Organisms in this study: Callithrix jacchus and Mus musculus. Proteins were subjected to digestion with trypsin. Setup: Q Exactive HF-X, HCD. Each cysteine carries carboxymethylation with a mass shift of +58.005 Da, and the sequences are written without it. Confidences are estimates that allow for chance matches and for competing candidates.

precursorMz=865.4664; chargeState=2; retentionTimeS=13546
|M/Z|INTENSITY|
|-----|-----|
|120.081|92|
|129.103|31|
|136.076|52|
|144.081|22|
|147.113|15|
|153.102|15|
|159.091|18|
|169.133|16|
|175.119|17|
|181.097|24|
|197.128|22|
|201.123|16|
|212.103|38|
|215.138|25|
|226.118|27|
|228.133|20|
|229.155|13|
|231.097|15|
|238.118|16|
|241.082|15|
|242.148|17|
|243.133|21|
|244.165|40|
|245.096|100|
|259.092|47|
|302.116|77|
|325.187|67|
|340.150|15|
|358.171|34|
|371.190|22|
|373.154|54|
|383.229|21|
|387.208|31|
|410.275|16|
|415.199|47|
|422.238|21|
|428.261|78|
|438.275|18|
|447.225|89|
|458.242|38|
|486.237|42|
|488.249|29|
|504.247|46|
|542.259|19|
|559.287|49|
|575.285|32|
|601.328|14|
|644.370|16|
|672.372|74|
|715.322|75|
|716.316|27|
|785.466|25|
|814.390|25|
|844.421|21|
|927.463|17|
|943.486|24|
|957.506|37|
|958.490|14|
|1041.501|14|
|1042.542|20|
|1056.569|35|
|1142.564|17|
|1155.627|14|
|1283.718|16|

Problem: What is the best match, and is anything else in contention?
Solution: IPNIYAIGDVVAGPM[Oxidation]LA
Confidence: secure, 99%

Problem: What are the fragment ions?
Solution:
  447.225 y4
  302.116 internal GPM[Oxidation]
  672.372 b6
  325.187 b3
  373.154 internal AGPM[Oxidation]
  136.076 Y immonium
  559.287 internal PNIYA
  415.199 internal GPM[Oxidation]L
  504.247 y5
  957.506 b9
  1056.569 b10
  575.285 y6
  488.249 internal PNIY
  226.118 internal AGP
  785.466 b7
  371.190 internal GDVV
  383.229 y4-CH4SO
  228.133 internal VAG
  438.275 b4
  242.148 internal AIG
  927.463 y10-H2O
  1283.718 b13
  410.275 a4
  1155.627 b11
  601.328 b5

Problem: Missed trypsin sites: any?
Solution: Missed cleavages: none.